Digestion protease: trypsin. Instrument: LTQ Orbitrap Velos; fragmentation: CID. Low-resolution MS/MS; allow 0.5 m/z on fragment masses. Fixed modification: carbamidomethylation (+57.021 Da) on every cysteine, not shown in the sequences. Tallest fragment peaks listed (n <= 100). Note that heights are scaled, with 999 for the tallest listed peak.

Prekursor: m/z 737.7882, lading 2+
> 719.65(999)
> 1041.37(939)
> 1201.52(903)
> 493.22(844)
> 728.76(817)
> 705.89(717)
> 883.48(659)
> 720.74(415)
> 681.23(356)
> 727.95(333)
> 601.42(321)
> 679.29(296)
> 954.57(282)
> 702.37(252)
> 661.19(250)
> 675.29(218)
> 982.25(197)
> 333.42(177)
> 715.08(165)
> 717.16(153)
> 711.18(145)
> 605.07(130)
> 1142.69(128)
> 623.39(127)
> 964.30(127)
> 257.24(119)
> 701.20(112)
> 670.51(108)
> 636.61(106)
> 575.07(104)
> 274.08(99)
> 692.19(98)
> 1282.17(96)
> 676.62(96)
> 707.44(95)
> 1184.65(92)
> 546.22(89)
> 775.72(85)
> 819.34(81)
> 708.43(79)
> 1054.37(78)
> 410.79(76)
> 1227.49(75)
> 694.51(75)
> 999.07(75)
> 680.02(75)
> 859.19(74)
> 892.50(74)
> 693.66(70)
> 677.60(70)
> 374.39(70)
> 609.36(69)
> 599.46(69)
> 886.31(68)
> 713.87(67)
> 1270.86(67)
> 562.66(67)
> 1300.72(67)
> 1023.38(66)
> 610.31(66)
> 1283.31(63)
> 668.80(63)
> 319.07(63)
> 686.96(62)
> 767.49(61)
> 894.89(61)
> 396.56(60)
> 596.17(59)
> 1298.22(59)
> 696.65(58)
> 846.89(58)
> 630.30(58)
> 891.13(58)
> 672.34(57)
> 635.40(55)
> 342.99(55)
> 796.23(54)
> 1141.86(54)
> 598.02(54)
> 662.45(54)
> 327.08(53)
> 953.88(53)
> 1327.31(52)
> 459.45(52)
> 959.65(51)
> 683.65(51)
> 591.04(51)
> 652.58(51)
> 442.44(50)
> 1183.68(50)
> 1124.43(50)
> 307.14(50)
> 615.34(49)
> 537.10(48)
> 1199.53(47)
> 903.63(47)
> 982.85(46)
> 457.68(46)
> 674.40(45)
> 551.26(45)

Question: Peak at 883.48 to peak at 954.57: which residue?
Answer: It works out to 71.09, which fits alanine (A) (residue mass 71.04).

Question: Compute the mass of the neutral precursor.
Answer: 1473.562 Da, which is the difference m/z − 1.00728 multiplied by 2.

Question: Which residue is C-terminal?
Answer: Arginine (R)

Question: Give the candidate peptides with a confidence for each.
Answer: LCCSAM(+15.99)GWCGTR, 0.99

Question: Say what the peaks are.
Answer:
| m/z | ion |
|---|---|
| 274.08 | b2 |
| 333.42 | y3 |
| 493.22 | y4 |
| 601.42 | y10^2+ |
| 679.29 | y5 |
| 681.23 | y11^2+ |
| 728.76 | p-18^2+ |
| 796.23 | b7 |
| 883.48 | y7 |
| 954.57 | y8 |
| 964.30 | b8-18 |
| 982.25 | b8 |
| 1023.38 | y9-18 |
| 1041.37 | y9 |
| 1124.43 | b9-18 |
| 1142.69 | b9 |
| 1199.53 | b10 |
| 1201.52 | y10 |